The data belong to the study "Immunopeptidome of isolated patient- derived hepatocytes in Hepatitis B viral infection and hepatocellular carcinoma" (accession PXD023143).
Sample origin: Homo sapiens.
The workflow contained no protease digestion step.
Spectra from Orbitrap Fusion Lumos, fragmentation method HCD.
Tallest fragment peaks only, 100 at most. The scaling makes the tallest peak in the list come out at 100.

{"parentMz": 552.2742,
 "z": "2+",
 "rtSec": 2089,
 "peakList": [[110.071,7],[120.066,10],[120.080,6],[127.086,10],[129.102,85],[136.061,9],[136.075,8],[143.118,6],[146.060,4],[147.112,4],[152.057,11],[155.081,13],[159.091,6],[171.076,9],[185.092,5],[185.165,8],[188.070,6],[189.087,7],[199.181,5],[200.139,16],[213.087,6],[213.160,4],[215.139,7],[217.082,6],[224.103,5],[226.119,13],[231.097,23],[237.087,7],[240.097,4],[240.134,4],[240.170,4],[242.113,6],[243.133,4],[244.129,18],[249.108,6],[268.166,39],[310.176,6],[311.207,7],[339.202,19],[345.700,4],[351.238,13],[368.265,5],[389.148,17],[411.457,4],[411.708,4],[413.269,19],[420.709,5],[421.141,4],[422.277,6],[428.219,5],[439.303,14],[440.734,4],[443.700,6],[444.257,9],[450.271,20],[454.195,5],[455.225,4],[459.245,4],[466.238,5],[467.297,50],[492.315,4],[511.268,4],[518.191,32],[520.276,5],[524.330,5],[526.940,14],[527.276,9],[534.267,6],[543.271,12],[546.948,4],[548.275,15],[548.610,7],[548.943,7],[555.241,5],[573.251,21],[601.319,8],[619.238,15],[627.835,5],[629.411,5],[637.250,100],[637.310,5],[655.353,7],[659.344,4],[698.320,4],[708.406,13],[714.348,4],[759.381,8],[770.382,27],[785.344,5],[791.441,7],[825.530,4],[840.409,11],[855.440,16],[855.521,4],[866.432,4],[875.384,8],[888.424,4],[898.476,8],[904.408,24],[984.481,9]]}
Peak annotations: 120.066 = y1 +T; 249.108 = y2 +E; 637.250 = y6; 904.408 = y9 +PGI; 200.139 = b2 +KA; 467.297 = b5 +PGI; 708.406 = b8 +PSG; 855.440 = b9 +M(ox); 428.219 = b9^2; 984.481 = b10 +E; 231.097 = y2-H2O; 573.251 = y6-CH4SO; 619.238 = y6-H2O; 840.409 = y9-CH4SO; 450.271 = b5-NH3; 345.700 = b8-H2O^2; 791.441 = b9-CH4SO; 439.303 = a5; 520.276 = precursor-CH4SO^2; 543.271 = precursor-H2O^2; 224.103 = int PSG-H2O; 226.119 = int APG; 242.113 = int PSG; 268.166 = int PGI; 339.202 = int APGI; 389.148 = int PSGM(ox); 421.141 = int SGM(ox)E; 518.191 = int PSGM(ox)E
Top candidate: KAPGIPSGM(ox)ET - 99%
Molecular formula: C46H78N12O17S
Calculated mass: 1102.5329 Da
Error: +0.9 ppm
Matched intensity: 47%
Bonds covered: 5 of 10
Source protein: Sulfotransferase 1A1 (SULT1A1, P50225)
Residues: 85-95
Order taken from the database: K1-A2, P3-I5, P6-G8